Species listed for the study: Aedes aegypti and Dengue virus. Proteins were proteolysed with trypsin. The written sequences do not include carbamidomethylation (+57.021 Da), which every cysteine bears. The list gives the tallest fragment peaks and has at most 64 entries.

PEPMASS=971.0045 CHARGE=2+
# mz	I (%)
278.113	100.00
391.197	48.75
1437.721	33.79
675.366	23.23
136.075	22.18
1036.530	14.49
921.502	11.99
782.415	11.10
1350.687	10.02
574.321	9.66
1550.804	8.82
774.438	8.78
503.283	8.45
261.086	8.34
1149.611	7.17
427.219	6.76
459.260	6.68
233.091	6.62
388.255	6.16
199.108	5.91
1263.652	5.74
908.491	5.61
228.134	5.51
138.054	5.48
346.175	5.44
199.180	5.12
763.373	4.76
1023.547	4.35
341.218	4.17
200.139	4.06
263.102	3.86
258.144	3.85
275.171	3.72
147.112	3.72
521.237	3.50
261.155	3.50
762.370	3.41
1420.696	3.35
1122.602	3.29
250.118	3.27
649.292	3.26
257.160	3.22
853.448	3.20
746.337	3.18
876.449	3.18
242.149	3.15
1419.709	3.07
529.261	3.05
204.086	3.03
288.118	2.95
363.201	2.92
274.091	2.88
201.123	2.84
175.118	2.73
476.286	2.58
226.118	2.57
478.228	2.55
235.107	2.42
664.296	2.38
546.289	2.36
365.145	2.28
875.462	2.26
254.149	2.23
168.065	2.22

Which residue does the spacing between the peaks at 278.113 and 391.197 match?
That is a gap of 113.084, so it matches leucine or isoleucine (L/I) (residue mass 113.084).

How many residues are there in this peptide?
It contains 17 residues.

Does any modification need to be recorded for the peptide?
None to report.

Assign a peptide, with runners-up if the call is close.
YNLISSNLDFVTADLQK
Assignment confidence: 0.99

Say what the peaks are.
b2 = 278.113, b3 = 391.197, y13 = 1437.721, y6 = 675.366, Y immonium = 136.075, y9 = 1036.530, y8 = 921.502, y12 = 1350.687, y5 = 574.321, y14 = 1550.804, y7 = 774.438, y4 = 503.283, b2-NH3 = 261.086, y10 = 1149.611, y3 = 388.255, y11 = 1263.652, internal NL = 228.134, internal NLI = 341.218, internal NL-CO = 200.139, internal DF = 263.102, y2-NH3 = 258.144, y2 = 275.171, y1 = 147.112, b13-H2O = 1420.696, a2 = 250.118, y2-H2O = 257.160, internal LQ = 242.149, y13-H2O = 1419.709, internal TAD = 288.118, a3 = 363.201, internal IS = 201.123, internal DF-CO = 235.107